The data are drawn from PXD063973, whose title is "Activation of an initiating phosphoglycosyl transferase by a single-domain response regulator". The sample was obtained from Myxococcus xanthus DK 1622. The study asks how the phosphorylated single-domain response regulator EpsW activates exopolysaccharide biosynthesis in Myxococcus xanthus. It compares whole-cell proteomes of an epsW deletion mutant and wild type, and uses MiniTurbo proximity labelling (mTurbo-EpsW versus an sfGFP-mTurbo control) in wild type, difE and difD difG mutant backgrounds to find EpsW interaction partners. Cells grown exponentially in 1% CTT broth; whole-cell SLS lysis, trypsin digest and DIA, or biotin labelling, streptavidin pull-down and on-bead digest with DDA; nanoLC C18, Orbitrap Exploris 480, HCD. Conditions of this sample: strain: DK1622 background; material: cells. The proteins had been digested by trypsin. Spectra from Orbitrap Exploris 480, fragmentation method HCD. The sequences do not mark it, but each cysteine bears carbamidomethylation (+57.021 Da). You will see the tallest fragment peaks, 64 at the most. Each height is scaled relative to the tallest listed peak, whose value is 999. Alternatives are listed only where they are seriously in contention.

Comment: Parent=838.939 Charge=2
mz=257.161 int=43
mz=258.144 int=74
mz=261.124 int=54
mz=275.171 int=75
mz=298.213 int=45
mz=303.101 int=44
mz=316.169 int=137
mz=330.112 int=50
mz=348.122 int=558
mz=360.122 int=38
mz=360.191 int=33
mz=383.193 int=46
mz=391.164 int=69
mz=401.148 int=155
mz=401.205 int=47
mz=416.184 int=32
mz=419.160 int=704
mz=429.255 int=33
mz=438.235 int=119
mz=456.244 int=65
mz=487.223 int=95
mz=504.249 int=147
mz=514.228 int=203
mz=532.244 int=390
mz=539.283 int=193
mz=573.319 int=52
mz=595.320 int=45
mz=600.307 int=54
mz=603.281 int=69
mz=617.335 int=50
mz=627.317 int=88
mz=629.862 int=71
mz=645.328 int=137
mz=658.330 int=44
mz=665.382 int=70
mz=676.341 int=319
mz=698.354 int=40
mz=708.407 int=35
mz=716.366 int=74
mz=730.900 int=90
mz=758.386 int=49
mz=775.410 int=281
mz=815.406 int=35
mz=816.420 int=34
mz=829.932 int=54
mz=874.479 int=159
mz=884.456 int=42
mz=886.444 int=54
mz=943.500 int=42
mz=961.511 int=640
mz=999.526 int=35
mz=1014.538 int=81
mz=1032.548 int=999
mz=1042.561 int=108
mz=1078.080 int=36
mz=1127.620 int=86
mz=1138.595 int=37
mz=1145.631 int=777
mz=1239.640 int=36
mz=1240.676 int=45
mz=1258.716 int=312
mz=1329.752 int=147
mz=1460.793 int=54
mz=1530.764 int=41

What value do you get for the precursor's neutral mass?
M = (m/z − 1.00728) × 2 = 1675.863 Da.

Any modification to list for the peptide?
Nope.

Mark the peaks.
257.161 y2-H2O
258.144 y2-NH3
275.171 y2
298.213 int(ALL)
316.169 int(MAL)
330.112 b3-H2O
348.122 b3
391.164 a4
401.148 b4-H2O
419.160 b4
429.255 int(MALL)
438.235 y3
504.249 a5
514.228 b5-H2O
532.244 b5
539.283 y4
573.319 y10^2
617.335 a6
627.317 b6-H2O
629.862 y11^2
645.328 b6
658.330 y5-H2O
665.382 y12^2
676.341 y5
698.354 b7-H2O
716.366 b7
730.900 y13^2
758.386 y6-NH3
775.410 y6
829.932 precursor-H2O^2
874.479 y7
884.456 b9-H2O
943.500 y8-H2O
961.511 y8
1014.538 y9-H2O
1032.548 y9
1127.620 y10-H2O
1138.595 b11
1145.631 y10
1239.640 b12
1258.716 y11
1329.752 y12
1460.793 y13
1530.764 b14

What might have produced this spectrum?
1. SEMALLASVVHTYQK (confidence 0.99)